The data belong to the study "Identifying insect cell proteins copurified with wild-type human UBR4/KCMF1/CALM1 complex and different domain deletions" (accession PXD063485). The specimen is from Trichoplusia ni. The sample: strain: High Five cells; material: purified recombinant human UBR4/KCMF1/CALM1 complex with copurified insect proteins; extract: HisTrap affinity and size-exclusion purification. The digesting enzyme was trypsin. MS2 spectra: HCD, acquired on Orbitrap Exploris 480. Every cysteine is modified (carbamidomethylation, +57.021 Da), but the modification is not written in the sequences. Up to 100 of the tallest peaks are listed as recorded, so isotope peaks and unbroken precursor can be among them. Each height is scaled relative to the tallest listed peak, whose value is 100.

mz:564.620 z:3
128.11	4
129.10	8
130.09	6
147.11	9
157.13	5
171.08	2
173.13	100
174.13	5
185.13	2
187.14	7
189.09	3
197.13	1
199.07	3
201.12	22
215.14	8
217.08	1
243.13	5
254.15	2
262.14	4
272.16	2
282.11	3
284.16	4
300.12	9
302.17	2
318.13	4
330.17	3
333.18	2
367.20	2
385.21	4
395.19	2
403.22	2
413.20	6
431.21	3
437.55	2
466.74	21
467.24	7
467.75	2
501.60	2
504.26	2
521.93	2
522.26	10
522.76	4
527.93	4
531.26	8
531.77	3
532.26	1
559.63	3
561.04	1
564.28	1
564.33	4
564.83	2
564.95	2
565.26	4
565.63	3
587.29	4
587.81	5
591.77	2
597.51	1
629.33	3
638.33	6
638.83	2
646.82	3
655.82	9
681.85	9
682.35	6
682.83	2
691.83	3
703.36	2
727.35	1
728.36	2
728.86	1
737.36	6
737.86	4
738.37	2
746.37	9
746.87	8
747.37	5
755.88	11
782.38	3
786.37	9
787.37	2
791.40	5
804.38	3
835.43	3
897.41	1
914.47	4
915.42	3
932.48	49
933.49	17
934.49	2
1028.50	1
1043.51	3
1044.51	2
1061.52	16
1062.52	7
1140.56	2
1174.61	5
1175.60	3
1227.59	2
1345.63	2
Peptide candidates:
  SIESTIEPSSRTAADK (99%)
Share of listed intensity explained: 75%
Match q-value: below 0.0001
From protein: Protein PRRC2C-like (LOC113493000, A0A7E5VE28)
Position in protein: 710-725
Protein's organism: Trichoplusia ni
Precursor neutral mass: 1690.838 Da
Residues whose order the peaks leave open: S1-I2, S9-A13
Peak labels: 129.10: y1-H2O, 130.09: y1-NH3, 147.11: y1, 171.08: int(ST-H2O), 173.13: a2, 174.13: a2+i, 187.14: int(TI-CO), 189.09: int(ST), 197.13: int(TI-H2O), 199.07: int(ES-H2O), 201.12: b2, 215.14: int(TI), 217.08: int(ES), 243.13: int(IE), 262.14: y2, 300.12: int(EST-H2O), 302.17: a3, 318.13: int(EST), 330.17: b3, 333.18: y3, 431.21: int(IEST), 466.74: y9(2+), 467.24: y9(2+)+i, 467.75: y9(2+)+2i, 522.26: y10-H2O(2+), 522.76: y10-H2O(2+)+i, 531.26: y10(2+), 531.77: y10(2+)+i, 532.26: y10(2+)+2i, 587.81: y11(2+), 629.33: y12-H2O(2+), 638.33: y12(2+), 638.83: y12(2+)+i, 681.85: y13(2+), 682.35: y13(2+)+i, 737.36: y14-H2O(2+), 737.86: y14-H2O(2+)+i, 738.37: y14-H2O(2+)+2i, 746.37: y14(2+), 746.87: y14(2+)+i, 747.37: y14(2+)+2i, 835.43: y8, 914.47: y9-H2O, 932.48: y9, 933.49: y9+i, 934.49: y9+2i, 1043.51: y10-H2O, 1044.51: y10-H2O+i, 1061.52: y10, 1062.52: y10+i, 1174.61: y11, 1175.60: y11+i